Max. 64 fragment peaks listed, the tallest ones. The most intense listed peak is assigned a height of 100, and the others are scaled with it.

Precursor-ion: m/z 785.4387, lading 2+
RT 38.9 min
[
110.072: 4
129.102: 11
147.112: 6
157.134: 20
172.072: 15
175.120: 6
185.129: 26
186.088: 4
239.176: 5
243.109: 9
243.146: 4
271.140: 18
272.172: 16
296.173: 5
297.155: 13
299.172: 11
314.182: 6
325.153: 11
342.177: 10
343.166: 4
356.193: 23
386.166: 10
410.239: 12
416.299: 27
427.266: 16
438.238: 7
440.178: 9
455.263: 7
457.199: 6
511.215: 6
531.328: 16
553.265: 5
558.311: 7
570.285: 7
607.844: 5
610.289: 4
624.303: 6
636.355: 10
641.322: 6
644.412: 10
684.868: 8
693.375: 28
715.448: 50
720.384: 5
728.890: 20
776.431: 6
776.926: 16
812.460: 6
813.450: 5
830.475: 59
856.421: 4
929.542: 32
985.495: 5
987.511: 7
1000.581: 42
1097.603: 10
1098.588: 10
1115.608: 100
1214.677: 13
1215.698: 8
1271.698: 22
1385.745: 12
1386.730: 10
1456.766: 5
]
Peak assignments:
* 147.112 = y1 +K
* 416.299 = y3 +RL
* 531.328 = y4 +N(+0.98)
* 644.412 = y5 +I
* 715.448 = y6 +A
* 830.475 = y7 +D
* 929.542 = y8 +V
* 1000.581 = y9 +A
* 1115.608 = y10 +D
* 558.311 = y10^2
* 1214.677 = y11 +V
* 607.844 = y11^2
* 1271.698 = y12 +G
* 636.355 = y12^2
* 1385.745 = y13 +N
* 693.375 = y13^2
* 1456.766 = y14 +A
* 728.890 = y14^2
* 185.129 = b2 +IA
* 299.172 = b3 +N
* 356.193 = b4 +G
* 455.263 = b5 +V
* 570.285 = b6 +D
* 641.322 = b7 +A
* 129.102 = y1-18
* 812.460 = y7-18
* 813.450 = y7-17
* 1097.603 = y10-18
* 1098.588 = y10-17
* 684.868 = y13-17^2
* 720.384 = y14-17^2
* 438.238 = b5-17
* 553.265 = b6-17
* 624.303 = b7-17
* 157.134 = a2
* 427.266 = a5
* 776.431 = precursor-18^2
* 776.926 = precursor-17^2
* 172.072 = internal NG
* 186.088 = internal AN
* 243.109 = internal ANG
* 271.140 = internal NGV
* 342.177 = internal ANGV
* 386.166 = internal NGVD
Rank 1: IANGVDAVDAIN(+0.98)RLK
Confidence in the match: 99%
Next best: none
Mods: deamidation on N12; Monoisotopic mass: 1568.8522 Da; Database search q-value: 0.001; Precursor neutral mass: 1568.863 Da

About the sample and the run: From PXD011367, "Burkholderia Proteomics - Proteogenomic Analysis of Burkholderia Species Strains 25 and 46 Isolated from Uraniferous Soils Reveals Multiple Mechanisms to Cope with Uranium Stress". The sample under study is from Burkholderia sp. H5.7(2011). The sample: strain: SRS-46; genome: SAMN08567954; material: cells; treatment: untreated (no uranium); dose: 0 µM uranium; time: 1 day; medium: 4 M medium with 0.04% yeast extract. Protein cleavage by trypsin. The mass spectrometer was Q Exactive.